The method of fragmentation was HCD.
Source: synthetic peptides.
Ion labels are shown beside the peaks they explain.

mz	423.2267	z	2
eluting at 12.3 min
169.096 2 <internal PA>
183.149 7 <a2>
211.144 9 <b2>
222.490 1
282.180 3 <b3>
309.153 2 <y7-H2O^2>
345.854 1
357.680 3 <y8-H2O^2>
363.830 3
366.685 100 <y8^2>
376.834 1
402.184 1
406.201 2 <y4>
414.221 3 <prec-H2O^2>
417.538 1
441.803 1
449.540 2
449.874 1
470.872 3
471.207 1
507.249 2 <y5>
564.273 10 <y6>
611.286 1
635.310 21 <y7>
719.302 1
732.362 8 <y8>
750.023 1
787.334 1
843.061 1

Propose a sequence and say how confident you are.
#1 LPAGTSGSR	99%